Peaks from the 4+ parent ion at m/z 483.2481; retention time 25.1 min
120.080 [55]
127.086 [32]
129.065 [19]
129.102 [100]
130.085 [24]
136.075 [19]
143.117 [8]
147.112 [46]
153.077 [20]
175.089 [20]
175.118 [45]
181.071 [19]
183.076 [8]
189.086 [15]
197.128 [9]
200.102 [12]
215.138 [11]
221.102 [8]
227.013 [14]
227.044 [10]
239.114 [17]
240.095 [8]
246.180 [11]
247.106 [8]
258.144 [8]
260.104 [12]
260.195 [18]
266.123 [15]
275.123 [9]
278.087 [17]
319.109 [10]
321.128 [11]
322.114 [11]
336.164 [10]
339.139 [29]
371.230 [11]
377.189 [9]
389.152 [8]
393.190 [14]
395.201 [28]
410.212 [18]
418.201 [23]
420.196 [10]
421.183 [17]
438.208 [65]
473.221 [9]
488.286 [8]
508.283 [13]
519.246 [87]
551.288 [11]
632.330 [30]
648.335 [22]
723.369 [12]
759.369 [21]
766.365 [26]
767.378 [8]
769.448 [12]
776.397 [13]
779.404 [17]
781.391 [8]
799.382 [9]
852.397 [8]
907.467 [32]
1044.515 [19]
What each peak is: 175.118 y_1 +R, 418.201 y_3 +NE, 519.246 y_4 +T, 632.330 y_5 +I, 779.404 y_6 +F, 907.467 y_7 +Q, 1044.515 y_8 +H, 181.071 b_1 +(+43.01)-H, 339.139 b_3 +TG, 438.208 b_4 +V, 551.288 b_5 +I, 648.335 b_6 +P, 321.128 b_3-H2O, 420.196 b_4-H2O, 153.077 a_1, 410.212 a_4, 258.144 int. TGV, 336.164 int. PTH, 473.221 int. PTHH, 120.080 immonium F
ID: (+43.01)-HTGVIPTHHQFITNER [80%]
Neutral mass: 1928.963 Da

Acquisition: The sample was prepared from Homo sapiens. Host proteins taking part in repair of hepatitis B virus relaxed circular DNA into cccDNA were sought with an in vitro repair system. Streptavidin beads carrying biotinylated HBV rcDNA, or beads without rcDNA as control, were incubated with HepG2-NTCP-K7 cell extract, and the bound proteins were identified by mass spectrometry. The sample: strain: HepG2-NTCP-K7; material: cell extract; time: 5 min; extract: streptavidin bead pull-down, urea elution. Peptides were produced with trypsin as the protease. Fragment spectra were generated by HCD and measured on Orbitrap Exploris 480.